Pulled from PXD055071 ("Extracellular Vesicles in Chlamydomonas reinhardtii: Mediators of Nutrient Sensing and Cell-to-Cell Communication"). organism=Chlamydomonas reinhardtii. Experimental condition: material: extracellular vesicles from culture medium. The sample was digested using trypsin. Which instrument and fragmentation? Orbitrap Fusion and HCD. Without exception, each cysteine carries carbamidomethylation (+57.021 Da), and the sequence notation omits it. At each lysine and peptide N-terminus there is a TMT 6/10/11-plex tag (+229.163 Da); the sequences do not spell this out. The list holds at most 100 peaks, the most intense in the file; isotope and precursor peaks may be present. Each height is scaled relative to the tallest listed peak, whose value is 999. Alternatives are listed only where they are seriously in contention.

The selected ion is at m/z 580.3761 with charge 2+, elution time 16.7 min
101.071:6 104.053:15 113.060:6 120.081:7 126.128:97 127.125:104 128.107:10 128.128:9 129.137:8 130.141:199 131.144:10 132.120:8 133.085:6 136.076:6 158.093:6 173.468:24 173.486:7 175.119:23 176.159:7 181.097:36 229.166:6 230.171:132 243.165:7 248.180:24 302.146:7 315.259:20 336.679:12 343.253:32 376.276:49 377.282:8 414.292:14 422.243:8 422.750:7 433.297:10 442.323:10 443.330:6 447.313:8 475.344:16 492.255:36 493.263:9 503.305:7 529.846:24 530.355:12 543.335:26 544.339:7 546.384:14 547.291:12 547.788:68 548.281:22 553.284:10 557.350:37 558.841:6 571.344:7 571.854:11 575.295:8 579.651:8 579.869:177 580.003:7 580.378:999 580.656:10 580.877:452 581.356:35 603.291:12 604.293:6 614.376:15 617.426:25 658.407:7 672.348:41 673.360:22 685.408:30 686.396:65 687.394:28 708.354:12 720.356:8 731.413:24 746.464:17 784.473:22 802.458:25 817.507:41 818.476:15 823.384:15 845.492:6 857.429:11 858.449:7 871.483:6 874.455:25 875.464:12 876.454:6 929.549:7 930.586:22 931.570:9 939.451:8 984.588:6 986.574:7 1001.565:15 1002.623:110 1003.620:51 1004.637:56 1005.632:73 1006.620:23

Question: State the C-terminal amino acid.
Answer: Lysine, symbol K.

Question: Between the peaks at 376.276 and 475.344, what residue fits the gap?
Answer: Difference 99.068, in line with valine (V) (residue mass 99.068).

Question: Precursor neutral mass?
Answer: M = (m/z − 1.00728) × 2 = 1158.738 Da.

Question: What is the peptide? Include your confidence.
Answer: {"LAEAAVK": 0.99}

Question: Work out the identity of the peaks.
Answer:
y1: 376.276
y2: 475.344
y3: 546.384
y4: 617.426
y5: 746.464
y6: 817.507
b1: 343.253
b2: 414.292
b3: 543.335
b4: 614.376
b5: 685.408
b6: 784.473
a1: 315.259
p++: 580.378
tag ion: 230.171
reporter ion: 126.128
reporter ion: 127.125
reporter ion: 128.128
reporter ion: 129.137
reporter ion: 130.141
reporter ion: 131.144
y1 isotope: 377.282
b3 isotope: 544.339
p++ isotope: 580.877